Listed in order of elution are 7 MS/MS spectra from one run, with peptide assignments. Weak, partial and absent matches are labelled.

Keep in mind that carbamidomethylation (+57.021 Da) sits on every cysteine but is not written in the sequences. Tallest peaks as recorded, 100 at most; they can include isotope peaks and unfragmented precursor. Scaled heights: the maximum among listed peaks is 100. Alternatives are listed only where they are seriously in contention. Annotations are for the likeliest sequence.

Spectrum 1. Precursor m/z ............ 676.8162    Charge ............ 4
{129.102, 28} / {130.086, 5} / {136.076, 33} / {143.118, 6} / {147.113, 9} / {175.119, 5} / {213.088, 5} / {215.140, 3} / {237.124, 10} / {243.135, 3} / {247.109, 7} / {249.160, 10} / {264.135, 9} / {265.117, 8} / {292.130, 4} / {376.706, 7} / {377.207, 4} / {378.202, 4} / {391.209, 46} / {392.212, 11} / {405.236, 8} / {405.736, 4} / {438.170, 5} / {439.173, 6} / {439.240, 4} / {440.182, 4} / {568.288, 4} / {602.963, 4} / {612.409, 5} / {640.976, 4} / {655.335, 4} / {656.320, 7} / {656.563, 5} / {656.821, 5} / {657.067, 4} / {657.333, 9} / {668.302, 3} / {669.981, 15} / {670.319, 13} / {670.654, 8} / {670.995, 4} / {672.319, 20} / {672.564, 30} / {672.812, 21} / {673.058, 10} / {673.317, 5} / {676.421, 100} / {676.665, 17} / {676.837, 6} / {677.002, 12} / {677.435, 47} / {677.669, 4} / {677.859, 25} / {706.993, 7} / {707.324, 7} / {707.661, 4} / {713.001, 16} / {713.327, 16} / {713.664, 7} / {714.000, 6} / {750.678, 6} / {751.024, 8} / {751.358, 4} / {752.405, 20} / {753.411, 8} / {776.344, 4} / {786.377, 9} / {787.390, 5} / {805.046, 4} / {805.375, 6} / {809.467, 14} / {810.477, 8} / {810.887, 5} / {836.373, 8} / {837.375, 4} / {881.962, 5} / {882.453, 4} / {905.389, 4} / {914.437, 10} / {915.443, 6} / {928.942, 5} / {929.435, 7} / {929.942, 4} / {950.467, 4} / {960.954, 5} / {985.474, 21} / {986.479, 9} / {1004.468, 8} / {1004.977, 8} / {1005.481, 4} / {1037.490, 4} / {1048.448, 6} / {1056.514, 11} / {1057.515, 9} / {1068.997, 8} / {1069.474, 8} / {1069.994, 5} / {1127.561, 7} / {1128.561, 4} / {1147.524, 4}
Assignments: none
Proposed peptide: not identified

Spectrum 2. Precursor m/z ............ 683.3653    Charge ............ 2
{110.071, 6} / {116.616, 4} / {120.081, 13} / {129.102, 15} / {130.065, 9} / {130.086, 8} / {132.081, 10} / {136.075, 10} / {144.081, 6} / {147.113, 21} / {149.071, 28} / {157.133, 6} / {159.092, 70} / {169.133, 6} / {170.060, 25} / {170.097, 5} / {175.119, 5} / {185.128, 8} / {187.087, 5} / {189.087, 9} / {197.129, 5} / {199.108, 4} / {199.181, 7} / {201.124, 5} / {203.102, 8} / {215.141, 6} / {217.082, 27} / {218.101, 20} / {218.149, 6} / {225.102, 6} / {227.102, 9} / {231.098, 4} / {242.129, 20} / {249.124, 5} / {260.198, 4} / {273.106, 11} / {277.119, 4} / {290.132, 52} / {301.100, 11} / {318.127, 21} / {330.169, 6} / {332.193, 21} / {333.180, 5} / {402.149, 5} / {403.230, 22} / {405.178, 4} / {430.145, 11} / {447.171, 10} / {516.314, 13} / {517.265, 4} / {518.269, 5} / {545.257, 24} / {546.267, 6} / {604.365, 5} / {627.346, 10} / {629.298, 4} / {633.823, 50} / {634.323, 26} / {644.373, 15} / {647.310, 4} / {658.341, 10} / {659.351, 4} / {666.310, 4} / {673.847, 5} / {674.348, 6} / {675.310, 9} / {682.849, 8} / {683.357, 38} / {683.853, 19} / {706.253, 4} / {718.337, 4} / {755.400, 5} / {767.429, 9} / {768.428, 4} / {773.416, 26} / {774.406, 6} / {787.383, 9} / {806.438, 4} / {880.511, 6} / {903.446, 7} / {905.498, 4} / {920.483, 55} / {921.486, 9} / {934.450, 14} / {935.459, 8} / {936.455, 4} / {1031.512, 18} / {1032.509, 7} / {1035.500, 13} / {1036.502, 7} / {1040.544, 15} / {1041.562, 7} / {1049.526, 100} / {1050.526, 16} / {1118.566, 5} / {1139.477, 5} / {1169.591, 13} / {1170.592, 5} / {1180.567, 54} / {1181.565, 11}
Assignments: y11++ 633.823, precursor++ 683.357, y11++ M+1 634.323, y1+ 147.113, precursor++ M+1 683.853, y9+ 1040.544, y1-H2O+ 129.102, y10+ 1169.591, Y immonium 136.075, y7+ 767.429, y1-NH3+ 130.086, a2+ 169.133, precursor-H2O++ 674.348, y8+ 880.511, b2+ 197.129, y6+ 604.365, y10+ M+1 1170.592, y7+ M+1 768.428, y2+ 260.198
Proposed peptide: VPECLYSLGSLK
Match confidence: highly likely, 90%
Could also be: none close
Chemical formula: C61H100N14O19S; Calculated mass: 1364.7010 Da; Order not fixed by the main ion series: S7-S10
Looks chimeric with: WMEFEQLAGQK, 2+, precursor 683.83. Ions: b2+ 318.127, y3+ 332.193, y4+ 403.230, b3+ 447.171, y5+ 516.314, y6+ 644.373, y7+ 773.416, y8+ 920.483, y9+ 1049.526, y10+ 1180.567

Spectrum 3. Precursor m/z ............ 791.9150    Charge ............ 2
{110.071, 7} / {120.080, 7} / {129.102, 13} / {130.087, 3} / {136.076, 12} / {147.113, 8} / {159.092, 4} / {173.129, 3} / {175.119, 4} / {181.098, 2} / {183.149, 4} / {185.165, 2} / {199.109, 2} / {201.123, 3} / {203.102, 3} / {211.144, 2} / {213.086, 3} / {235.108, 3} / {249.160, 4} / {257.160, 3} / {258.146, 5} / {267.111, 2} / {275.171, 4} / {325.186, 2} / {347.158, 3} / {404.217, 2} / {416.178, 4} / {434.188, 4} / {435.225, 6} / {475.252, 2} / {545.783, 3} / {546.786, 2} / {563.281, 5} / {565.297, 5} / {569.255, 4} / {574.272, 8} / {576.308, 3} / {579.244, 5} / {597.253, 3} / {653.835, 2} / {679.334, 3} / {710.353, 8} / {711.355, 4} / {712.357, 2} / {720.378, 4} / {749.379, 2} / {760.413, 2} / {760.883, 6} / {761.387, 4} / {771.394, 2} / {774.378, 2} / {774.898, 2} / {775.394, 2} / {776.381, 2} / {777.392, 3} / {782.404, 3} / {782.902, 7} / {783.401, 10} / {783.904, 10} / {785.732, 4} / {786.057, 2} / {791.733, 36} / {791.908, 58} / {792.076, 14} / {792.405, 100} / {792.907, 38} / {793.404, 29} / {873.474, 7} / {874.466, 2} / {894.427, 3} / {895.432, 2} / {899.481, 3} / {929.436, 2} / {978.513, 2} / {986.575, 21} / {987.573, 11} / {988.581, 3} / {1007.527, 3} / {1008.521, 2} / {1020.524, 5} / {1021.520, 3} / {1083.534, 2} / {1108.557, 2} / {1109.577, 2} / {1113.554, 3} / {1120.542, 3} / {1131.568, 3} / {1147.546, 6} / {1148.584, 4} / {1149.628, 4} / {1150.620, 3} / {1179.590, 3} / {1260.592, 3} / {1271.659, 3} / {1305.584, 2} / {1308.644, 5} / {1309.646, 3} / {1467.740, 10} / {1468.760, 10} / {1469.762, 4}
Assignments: none
Proposed peptide: not identified

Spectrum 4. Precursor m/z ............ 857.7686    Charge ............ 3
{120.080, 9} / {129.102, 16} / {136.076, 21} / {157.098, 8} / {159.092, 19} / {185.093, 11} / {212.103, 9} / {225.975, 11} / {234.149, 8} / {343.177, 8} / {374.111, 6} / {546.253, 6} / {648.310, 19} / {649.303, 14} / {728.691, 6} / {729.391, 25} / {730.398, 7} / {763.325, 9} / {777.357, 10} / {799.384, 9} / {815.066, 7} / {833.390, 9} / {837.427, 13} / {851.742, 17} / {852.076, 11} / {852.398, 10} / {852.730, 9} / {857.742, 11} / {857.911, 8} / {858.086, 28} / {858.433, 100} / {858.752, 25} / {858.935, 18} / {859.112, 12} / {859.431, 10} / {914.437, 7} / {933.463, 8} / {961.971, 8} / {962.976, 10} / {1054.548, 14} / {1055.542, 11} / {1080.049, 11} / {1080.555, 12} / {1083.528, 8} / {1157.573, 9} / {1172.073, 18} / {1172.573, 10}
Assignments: none
Proposed peptide: no reliable match

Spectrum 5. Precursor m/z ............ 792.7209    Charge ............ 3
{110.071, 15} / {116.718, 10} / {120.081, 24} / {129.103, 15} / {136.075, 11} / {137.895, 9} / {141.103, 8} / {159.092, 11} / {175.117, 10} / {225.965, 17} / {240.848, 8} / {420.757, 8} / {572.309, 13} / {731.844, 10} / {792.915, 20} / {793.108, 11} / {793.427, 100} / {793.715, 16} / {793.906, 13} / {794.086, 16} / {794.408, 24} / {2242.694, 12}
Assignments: none
Proposed peptide: none found

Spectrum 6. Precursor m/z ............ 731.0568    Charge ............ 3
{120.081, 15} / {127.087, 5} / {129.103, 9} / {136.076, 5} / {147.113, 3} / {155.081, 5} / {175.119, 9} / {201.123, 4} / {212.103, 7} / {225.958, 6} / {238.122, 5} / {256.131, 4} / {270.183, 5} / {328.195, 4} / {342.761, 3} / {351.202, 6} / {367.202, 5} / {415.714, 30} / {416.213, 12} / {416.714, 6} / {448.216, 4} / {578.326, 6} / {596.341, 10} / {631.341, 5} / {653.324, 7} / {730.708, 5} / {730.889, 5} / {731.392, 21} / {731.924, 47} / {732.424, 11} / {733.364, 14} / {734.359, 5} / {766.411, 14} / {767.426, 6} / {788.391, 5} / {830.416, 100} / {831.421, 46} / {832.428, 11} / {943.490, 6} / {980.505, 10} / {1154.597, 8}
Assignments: y7+ 830.416, y7+ M+1 831.421, y7++ 415.714, y6+ 733.364, y7++ M+1 416.213, y7+ M+2 832.428, b6+ 596.341, y1+ 175.119, y10+ 1154.597, int PN 212.103, b4-H2O+ 351.202, y7++ M+2 416.714, b6-H2O+ 578.326, y8+ 943.490, b2+ 155.081, a2+ 127.087, b3-H2O+ 238.122, b3+ 256.131, int SL 201.123
Proposed peptide: GPTINLPSLSGPNLPGWDISR
Match confidence: highly likely, 90%
Could also be: none close
Chemical formula: C98H155N27O30; Calculated mass: 2190.1433 Da; Order not fixed by the main ion series: G1-P2, I4-L6, P7-G11, P12-N13, G16-S20

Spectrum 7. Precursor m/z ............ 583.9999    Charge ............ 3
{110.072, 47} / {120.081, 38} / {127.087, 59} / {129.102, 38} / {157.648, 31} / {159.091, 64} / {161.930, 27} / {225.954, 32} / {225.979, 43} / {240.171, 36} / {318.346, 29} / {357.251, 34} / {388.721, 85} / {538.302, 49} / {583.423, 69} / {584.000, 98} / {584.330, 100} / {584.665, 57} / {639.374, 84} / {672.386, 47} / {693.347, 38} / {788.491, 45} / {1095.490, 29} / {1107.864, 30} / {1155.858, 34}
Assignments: none
Proposed peptide: unassigned

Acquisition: The sample analysed here came from Scophthalmus maximus. Digestion was done with trypsin. Instrument and fragmentation method: Q Exactive HF, HCD.